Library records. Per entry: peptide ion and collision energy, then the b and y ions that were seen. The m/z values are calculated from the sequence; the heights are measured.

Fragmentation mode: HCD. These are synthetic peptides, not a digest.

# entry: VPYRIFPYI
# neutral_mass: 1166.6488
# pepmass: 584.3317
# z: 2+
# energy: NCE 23
peak_mz | relative abundance | annotation
----- | ----- | -----
776.445 | 100 | b6
534.797 | 87 | y8²⁺
392.218 | 68 | y3
437.253 | 64 | b7²⁺
518.784 | 45 | b8²⁺
1036.562 | 40 | b8
132.102 | 21 | y1
971.535 | 21 | y7
1068.588 | 19 | y8
388.726 | 13 | b6²⁺
539.286 | 11 | y4
629.377 | 11 | b5
197.128 | 9 | b2
295.165 | 4 | y2
808.472 | 2 | y6

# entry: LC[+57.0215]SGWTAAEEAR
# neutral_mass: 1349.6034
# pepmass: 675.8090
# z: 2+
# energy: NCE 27
peak_mz | relative abundance | annotation
----- | ----- | -----
1077.496 | 100 | y10
747.363 | 62 | y7
274.122 | 43 | b2
646.315 | 29 | y6
990.464 | 29 | y9
575.278 | 19 | y5
933.442 | 18 | y8
619.267 | 15 | y11²⁺
246.156 | 8 | y2
504.241 | 8 | y4
361.154 | 7 | b3
375.199 | 6 | y3
604.255 | 6 | b5
418.175 | 4 | b4
1237.527 | 4 | y11
175.119 | 3 | y1
705.302 | 2 | b6
776.340 | 2 | b7
847.377 | 1 | b8

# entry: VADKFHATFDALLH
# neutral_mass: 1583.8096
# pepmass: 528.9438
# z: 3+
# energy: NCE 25
peak_mz | relative abundance | annotation
----- | ----- | -----
156.077 | 100 | y1
743.378 | 72 | y13²⁺
707.859 | 71 | y12²⁺
171.113 | 39 | b2
715.377 | 39 | y6
435.727 | 35 | b8²⁺
385.203 | 33 | b7²⁺
658.835 | 28 | b12²⁺
602.293 | 27 | b11²⁺
349.685 | 25 | b6²⁺
568.309 | 20 | y5
816.425 | 20 | y7
269.161 | 18 | y2
566.775 | 17 | b10²⁺
453.282 | 14 | y4
650.346 | 12 | y11²⁺
509.261 | 10 | b9²⁺
698.362 | 10 | b6
887.462 | 8 | y8
286.140 | 7 | b3
586.298 | 7 | y10²⁺
512.764 | 6 | y9²⁺
408.716 | 5 | y7²⁺
444.235 | 5 | y8²⁺
358.192 | 4 | y6²⁺
382.245 | 4 | y3
561.303 | 3 | b5
769.399 | 3 | b7
1316.663 | 3 | b12
414.235 | 2 | b4
870.447 | 2 | b8
1024.521 | 2 | y9
1203.579 | 2 | b11

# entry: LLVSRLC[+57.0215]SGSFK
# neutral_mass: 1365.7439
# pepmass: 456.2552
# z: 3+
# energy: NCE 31
peak_mz | relative abundance | annotation
----- | ----- | -----
570.795 | 100 | y10²⁺
627.337 | 33 | y11²⁺
521.261 | 18 | y9²⁺
147.113 | 10 | y1
227.175 | 10 | b2
294.181 | 5 | y2
525.267 | 2 | y5
798.381 | 2 | y7
381.213 | 1 | y3
685.297 | 1 | y6

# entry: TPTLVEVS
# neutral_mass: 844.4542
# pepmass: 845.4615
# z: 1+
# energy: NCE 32
peak_mz | relative abundance | annotation
----- | ----- | -----
413.239 | 100 | b4
641.350 | 78 | b6
512.308 | 71 | b5
300.155 | 53 | b3
199.108 | 47 | b2
740.419 | 14 | b7

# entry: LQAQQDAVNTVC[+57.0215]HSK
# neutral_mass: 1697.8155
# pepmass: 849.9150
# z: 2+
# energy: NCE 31
peak_mz | relative abundance | annotation
----- | ----- | -----
242.150 | 100 | b2
845.393 | 75 | y7
531.234 | 69 | y4
1457.680 | 68 | y13
1130.526 | 67 | y10
1015.499 | 65 | y9
313.187 | 49 | b3
1258.584 | 47 | y11
944.462 | 46 | y8
729.344 | 42 | y13²⁺
731.350 | 30 | y6
630.303 | 27 | y5
371.204 | 25 | y3
441.246 | 20 | b4
234.145 | 19 | y2
1386.643 | 16 | y12
569.304 | 7 | b5

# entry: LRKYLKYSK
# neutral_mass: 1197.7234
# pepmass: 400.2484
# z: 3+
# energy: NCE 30
peak_mz | relative abundance | annotation
----- | ----- | -----
397.208 | 100 | y3
234.145 | 64 | y2
525.303 | 58 | y4
401.769 | 55 | b6²⁺
674.435 | 54 | b5
526.816 | 50 | b8²⁺
147.113 | 44 | y1
483.300 | 43 | b7²⁺
398.287 | 40 | b3
561.351 | 35 | b4
802.530 | 29 | b6
281.179 | 24 | b4²⁺
543.327 | 19 | y8²⁺
638.387 | 19 | y5
337.721 | 16 | b5²⁺
270.192 | 15 | b2
199.108 | 13 | y3²⁺
263.155 | 10 | y4²⁺
319.697 | 10 | y5²⁺

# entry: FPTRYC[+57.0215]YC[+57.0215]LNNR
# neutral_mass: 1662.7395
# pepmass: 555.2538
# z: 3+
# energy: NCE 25
peak_mz | relative abundance | annotation
----- | ----- | -----
758.843 | 100 | y11²⁺
710.316 | 60 | y10²⁺
516.289 | 18 | y4
676.320 | 16 | y5
403.205 | 12 | y3
245.128 | 5 | b2
413.189 | 5 | b6²⁺
839.383 | 5 | y6
574.736 | 4 | b8²⁺
659.793 | 4 | y9²⁺
338.663 | 3 | y5²⁺
494.721 | 3 | b7²⁺
825.371 | 3 | b6
289.162 | 2 | y2
420.195 | 2 | y6²⁺
988.435 | 2 | b7
258.648 | 1 | y4²⁺

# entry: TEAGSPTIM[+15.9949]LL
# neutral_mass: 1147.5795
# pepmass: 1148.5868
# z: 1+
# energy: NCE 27
peak_mz | relative abundance | annotation
----- | ----- | -----
703.406 | 100 | y6
757.373 | 21 | b8
1017.492 | 20 | b10
446.188 | 15 | b5
904.408 | 15 | b9
392.221 | 13 | y3
918.496 | 11 | y9
790.438 | 9 | y7
505.305 | 7 | y4

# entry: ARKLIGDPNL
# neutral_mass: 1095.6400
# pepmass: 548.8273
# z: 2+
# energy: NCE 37
peak_mz | relative abundance | annotation
----- | ----- | -----
754.457 | 100 | b7
343.198 | 22 | y3
377.732 | 22 | b7²⁺
639.430 | 19 | b6
582.409 | 13 | b5
246.145 | 9 | y2
426.259 | 9 | b8²⁺
469.325 | 8 | b4
965.553 | 6 | b9
356.240 | 5 | b3
228.146 | 4 | b2
320.219 | 4 | b6²⁺
483.280 | 4 | b9²⁺
132.102 | 3 | y1
851.510 | 3 | b8
291.708 | 1 | b5²⁺